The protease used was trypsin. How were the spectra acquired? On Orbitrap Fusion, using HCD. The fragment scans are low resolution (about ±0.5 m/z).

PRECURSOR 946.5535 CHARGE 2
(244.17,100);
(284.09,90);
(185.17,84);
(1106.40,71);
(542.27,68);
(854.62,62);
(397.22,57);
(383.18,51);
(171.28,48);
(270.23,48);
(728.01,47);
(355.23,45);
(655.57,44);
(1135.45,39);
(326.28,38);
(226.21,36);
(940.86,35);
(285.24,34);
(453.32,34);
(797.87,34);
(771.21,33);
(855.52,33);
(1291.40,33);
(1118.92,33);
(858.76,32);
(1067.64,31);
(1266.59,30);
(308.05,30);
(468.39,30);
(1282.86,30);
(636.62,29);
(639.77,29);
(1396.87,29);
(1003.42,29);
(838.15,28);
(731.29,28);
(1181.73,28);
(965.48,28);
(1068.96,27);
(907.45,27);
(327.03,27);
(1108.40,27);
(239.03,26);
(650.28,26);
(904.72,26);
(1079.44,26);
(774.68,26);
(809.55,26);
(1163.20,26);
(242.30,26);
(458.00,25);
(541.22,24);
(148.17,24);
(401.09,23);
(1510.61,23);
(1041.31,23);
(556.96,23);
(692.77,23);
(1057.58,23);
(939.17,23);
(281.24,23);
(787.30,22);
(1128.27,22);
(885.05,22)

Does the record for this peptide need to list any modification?
The answer is no.

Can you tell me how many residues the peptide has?
A total of 19 residues.

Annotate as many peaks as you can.
244.17 -> y2 +PK, 542.27 -> y5 +GLQ, 655.57 -> y6 +I, 1067.64 -> y11, 1181.73 -> y12 +N, 1282.86 -> y13 +T, 1396.87 -> y14 +N, 185.17 -> b2 +LA, 284.09 -> b3 +V, 383.18 -> b4 +V, 226.21 -> y2-H2O, 355.23 -> a4 or y3-NH3, 854.62 -> y8 or y17(2+)

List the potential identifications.
LAVVLNTNGGVAQIGLQPK
Certainty: firm
Could also be: none close